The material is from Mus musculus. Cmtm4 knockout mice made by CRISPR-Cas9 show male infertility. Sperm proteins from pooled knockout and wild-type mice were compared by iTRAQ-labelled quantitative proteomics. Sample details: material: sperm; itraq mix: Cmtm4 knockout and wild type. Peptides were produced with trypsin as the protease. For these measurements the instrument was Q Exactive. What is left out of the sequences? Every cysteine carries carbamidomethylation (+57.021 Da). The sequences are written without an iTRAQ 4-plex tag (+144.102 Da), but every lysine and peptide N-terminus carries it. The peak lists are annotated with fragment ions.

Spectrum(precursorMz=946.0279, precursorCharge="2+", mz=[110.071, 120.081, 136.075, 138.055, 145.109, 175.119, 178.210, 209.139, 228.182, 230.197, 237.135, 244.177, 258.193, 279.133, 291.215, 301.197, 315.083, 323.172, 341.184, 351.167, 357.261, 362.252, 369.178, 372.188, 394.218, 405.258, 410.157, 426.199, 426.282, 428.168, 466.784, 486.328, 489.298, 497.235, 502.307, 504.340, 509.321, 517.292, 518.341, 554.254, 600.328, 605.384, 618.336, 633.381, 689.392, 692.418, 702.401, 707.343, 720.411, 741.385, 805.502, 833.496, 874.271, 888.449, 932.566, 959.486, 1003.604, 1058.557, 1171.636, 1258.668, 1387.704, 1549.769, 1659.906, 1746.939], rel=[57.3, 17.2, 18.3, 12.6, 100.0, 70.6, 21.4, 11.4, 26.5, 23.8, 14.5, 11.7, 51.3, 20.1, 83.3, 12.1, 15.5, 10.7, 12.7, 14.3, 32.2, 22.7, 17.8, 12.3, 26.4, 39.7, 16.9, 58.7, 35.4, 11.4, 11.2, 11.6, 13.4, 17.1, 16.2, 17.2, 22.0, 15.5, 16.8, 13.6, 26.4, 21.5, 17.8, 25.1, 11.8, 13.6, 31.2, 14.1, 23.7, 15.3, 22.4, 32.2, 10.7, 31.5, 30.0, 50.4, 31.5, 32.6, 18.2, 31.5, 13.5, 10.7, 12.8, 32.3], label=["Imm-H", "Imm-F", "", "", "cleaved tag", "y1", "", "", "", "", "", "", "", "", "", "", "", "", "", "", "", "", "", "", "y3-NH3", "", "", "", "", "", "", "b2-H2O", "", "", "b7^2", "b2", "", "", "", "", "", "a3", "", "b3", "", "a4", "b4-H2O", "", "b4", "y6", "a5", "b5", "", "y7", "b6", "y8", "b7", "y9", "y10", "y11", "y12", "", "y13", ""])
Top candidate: SKESLVAFAMQHVR 99%
Monoisotopic mass: 1890.0389 Da; Error: +1.2 ppm; Intensity explained: 47%; Bond coverage: 9 of 13; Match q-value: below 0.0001; Protein: DnaJ homolog subfamily C member 10 (Dnajc10, Q9DC23); Organism: Mus musculus